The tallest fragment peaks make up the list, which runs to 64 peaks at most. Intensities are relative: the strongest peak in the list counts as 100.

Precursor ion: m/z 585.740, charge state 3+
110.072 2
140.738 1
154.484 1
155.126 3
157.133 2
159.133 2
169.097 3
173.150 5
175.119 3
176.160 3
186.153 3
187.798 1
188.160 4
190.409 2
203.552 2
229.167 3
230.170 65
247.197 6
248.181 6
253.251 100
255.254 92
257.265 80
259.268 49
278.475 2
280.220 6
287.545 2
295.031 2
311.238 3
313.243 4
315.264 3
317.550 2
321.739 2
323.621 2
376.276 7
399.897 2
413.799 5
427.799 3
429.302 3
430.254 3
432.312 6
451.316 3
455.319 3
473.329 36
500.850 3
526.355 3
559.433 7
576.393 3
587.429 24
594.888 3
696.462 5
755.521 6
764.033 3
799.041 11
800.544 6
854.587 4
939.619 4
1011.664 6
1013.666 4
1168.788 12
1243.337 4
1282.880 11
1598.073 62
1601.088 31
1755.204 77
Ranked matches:
1) [TMT6plex]-K[TMT6plex]PAVAK[TMT6plex]PK[TMT6plex] | fairly high, 90%
Modifications: a TMT 6/10/11-plex tag on the N-terminus, a TMT 6/10/11-plex tag on K1, a TMT 6/10/11-plex tag on K6 and a TMT 6/10/11-plex tag on K8 | Backbone bonds with an ion: 5 of 7 | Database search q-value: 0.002 | Order not shown by the fragments: P2-A3, A5-K6
Ions assigned:
230.170 → cleaved tag
376.276 → y1
427.799 → b4(2+)
451.316 → y4(2+)
455.319 → y2-H2O
473.329 → y2
500.850 → y5(2+)
559.433 → a1
587.429 → b1
755.521 → b3
854.587 → b4
1168.788 → y7
1282.880 → b6
1755.204 → parent

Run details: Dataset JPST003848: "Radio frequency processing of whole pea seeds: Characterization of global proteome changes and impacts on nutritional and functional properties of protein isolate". In terms of species, the sample is from Lathyrus oleraceus subsp. oleraceus. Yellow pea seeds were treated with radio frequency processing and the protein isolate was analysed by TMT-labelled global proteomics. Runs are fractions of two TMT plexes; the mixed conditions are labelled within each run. Sample details: material: seed protein isolate. The protease used was trypsin. The mass spectrometer was Q Exactive.